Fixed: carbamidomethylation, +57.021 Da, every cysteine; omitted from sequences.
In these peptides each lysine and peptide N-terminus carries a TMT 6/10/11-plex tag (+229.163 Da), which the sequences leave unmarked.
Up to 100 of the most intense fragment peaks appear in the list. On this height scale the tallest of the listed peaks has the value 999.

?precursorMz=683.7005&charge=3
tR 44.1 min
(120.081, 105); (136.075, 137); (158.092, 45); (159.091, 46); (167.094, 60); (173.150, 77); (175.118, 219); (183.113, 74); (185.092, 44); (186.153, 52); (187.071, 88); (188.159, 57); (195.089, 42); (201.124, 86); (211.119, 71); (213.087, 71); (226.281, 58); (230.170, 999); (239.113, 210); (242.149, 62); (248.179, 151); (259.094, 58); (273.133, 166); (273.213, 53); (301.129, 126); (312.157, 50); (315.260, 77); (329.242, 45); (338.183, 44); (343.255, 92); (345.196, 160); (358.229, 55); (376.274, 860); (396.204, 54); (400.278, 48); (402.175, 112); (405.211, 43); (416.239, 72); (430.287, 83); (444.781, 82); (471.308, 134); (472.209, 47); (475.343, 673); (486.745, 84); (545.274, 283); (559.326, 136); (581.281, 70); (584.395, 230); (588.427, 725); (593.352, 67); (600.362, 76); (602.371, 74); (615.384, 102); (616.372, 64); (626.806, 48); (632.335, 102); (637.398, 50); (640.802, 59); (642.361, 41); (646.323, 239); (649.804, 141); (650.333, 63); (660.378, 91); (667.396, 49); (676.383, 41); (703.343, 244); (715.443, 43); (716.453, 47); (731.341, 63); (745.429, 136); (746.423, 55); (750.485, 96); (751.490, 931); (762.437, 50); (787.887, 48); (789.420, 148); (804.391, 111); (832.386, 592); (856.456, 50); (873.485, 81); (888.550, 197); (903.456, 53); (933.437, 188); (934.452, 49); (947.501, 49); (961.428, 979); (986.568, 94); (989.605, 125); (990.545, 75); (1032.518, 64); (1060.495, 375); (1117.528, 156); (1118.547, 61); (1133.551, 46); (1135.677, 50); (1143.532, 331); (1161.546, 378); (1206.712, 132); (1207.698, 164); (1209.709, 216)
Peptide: DAETGEEVTHYLVK
Assignment confidence: 99%
Mods: only the fixed ones | Molecular formula: C85[13C]8H147N19[15N]2O30 | Calculated mass: 2048.0832 Da | Precursor mass error: -1.7 ppm | Matched intensity: 66% | Bonds covered: 13 of 13 | Species: Homo sapiens
Ion assignments: 136.08 -> Imm-Y, 183.11 -> int. VT-H2O, 187.07 -> int. GE, 201.12 -> int. VT, 211.12 -> int. TH-CO, 230.17 -> intact tag, 239.11 -> int. TH, 259.09 -> int. EE, 273.13 -> int. HY-CO, 301.13 -> int. HY, 338.18 -> int. VTH, 345.20 -> b1, 376.27 -> y1, 402.18 -> int. THY, 416.24 -> b2, 444.78 -> y5^2, 475.34 -> y2, 545.27 -> b3, 588.43 -> y3, 640.80 -> b10-H2O^2, 646.32 -> b4, 649.80 -> b10^2, 703.34 -> b5, 731.34 -> b11^2, 751.49 -> y4, 787.89 -> b12^2, 804.39 -> a6, 832.39 -> b6, 888.55 -> y5, 933.44 -> a7, 961.43 -> b7, 989.61 -> y6, 1060.50 -> b8, 1133.55 -> a9, 1143.53 -> b9-H2O, 1161.55 -> b9

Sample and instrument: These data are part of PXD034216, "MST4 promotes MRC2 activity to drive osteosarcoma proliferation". The sample was sourced from Homo sapiens. Sample details: strain: SaOS-2; material: osteosarcoma cells; tmt mix: MST4 overexpression and empty vector control, three replicates each. The proteins underwent trypsin digestion. Spectra from Orbitrap Fusion, fragmentation method HCD.